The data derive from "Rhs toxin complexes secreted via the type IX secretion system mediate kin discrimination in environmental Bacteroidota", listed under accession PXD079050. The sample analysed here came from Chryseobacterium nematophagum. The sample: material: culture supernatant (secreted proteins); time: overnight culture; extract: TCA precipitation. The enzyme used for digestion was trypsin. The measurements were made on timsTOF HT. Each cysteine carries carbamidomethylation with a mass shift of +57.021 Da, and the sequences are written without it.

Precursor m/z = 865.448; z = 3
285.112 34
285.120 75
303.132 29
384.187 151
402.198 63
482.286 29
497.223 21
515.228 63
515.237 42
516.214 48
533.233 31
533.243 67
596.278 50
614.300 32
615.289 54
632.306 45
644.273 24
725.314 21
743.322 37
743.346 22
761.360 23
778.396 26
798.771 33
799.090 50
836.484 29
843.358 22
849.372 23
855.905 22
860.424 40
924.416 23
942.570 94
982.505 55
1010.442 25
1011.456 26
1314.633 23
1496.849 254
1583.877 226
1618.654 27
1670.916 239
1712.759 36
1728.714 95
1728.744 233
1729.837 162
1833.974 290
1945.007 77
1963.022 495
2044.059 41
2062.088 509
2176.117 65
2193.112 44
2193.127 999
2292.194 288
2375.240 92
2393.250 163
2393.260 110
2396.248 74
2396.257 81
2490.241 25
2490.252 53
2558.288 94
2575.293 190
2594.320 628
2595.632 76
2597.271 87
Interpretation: NSTVMVEYSSPNTNKPLHLGHIR
Confidence: almost certain, 99%
Modified residues: none
Calculated monoisotopic mass: 2593.3071 Da
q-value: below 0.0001
Neutral mass: 2593.322 Da
Stretches of unproven order: N1-S2, P11-K15, P16-L19, G20-R23
Assigned peaks: {"482.286": "y4", "942.570": "y8", "1496.849": "y13", "1583.877": "y14 +S", "1670.916": "y15 +S", "1833.974": "y16 +Y", "1963.022": "y17 +E", "2062.088": "y18 +V", "2193.127": "y19 +M", "2292.194": "y20 +V", "2393.250": "y21 +T", "303.132": "b3 +NST", "402.198": "b4 +V", "533.243": "b5 +M", "632.306": "b6 +V", "761.360": "b7 +E", "924.416": "b8 +Y", "1011.456": "b9 +S", "1945.007": "y17-H2O", "2044.059": "y18-H2O", "2176.117": "y19-NH3", "2375.240": "y21-H2O", "285.120": "b3-H2O", "384.187": "b4-H2O", "515.228": "b5-H2O", "516.214": "b5-NH3", "614.300": "b6-H2O", "615.289": "b6-NH3", "743.346": "b7-H2O", "2594.320": "parent"}